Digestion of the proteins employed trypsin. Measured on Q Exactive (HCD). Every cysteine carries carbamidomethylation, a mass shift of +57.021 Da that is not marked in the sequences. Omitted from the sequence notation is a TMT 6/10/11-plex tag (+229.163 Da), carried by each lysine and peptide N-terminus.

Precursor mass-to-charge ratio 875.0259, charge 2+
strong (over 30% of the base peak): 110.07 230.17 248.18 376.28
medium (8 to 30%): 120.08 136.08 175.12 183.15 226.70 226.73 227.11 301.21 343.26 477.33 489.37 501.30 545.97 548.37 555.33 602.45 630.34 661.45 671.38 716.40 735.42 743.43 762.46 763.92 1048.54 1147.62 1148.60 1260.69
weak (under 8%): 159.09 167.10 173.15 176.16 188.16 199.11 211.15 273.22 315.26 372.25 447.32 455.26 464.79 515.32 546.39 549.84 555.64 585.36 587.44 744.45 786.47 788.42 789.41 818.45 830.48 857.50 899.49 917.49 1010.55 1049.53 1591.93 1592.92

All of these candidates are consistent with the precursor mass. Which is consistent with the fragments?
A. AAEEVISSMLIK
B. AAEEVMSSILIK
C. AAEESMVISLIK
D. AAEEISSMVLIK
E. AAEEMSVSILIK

Answer: D
b and y ions that find a matching peak: 9 for A, 9 for B, 9 for C, 13 for D and 9 for E.

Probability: 99%
Labelled peaks:
mz,ion
376.28,y1
489.37,y2
602.45,y3
301.21,b1
372.25,b2
501.30,b3
630.34,b4
743.43,b5
830.48,b6
917.49,b7
1048.54,b8
1147.62,b9
1260.69,b10
716.40,y11-17^2
899.49,b7-18
273.22,a1
230.17,tag ion
1049.53,b8 M+1
1148.60,b9 M+1